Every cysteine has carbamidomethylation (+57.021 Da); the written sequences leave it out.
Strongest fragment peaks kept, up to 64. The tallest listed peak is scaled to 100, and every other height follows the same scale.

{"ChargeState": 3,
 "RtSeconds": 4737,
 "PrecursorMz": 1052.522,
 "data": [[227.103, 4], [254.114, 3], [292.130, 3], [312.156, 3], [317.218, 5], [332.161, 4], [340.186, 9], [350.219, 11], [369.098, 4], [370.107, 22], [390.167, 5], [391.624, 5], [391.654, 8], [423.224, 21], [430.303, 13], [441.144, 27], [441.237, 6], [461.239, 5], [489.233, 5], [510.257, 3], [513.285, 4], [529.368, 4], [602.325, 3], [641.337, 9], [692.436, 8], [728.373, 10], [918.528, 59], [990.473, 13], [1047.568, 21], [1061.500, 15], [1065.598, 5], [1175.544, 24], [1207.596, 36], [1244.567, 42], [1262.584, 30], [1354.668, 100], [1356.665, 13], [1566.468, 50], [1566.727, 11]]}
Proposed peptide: VLHYQSFDANSPLETVFCEPEYVLGLK 99%
Monoisotopic mass: 3154.5321 Da
Intensity explained: 70%
Cleavages seen: 16 of 26
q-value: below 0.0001
Source protein: Acyl-coenzyme A thioesterase 8 (A0A5K4F0G6)
Residues: 162-188
Species: Schistosoma mansoni
Neutral mass: 3154.544 Da
Marked peaks: 317.22 [y3], 430.30 [y4], 529.37 [y5], 692.44 [y6], 918.53 [y8], 1047.57 [y9], 1207.60 [y10], 1354.67 [y11], 350.22 [b3], 513.29 [b4], 641.34 [b5], 728.37 [b6], 990.47 [b8], 1061.50 [b9], 1175.54 [b10], 1262.58 [b11], 1244.57 [b11-H2O], 227.10 [EP internal], 292.13 [YQ internal], 340.19 [PLE internal], 390.17 [PEY internal], 441.24 [PLET internal], 489.23 [PEYV internal]

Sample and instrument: The sample material stems from Schistosoma mansoni. The sample: material: esophageal fragment; time: adult, 45 days after mouse infection. The digest was prepared with trypsin.